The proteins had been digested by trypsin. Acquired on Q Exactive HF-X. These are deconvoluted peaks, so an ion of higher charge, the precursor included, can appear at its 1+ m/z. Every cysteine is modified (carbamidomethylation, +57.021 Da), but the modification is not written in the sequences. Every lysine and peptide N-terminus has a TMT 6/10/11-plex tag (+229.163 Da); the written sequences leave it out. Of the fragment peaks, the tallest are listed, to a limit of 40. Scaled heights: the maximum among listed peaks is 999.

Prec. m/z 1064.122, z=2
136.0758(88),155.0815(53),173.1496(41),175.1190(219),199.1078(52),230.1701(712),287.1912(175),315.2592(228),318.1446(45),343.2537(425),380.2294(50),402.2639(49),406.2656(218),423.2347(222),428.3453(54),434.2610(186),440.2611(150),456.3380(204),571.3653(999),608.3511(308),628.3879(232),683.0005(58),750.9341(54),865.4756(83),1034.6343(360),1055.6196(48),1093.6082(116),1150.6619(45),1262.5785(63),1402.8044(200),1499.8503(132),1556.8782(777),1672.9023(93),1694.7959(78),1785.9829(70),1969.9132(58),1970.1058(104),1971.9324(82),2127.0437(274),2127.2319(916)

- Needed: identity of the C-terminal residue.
  R, arginine.

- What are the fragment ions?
  175.12  y1 +R
440.26  y4 +PPA
608.35  y6 +PA
1034.63  y10
1402.80  y14
1499.85  y15 +P
1556.88  y16 +G
343.25  b1 +L
456.34  b2 +L
571.37  b3 +D
628.39  b4 +G
1093.61  b9
423.23  y4-NH3
315.26  a1
428.35  a2
2127.23  precursor
155.08  GP internal
230.17  whole tag

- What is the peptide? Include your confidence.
  LLDGPPGVDVTLLPAPPAR
Conf.: very high, 99%
Other candidates: none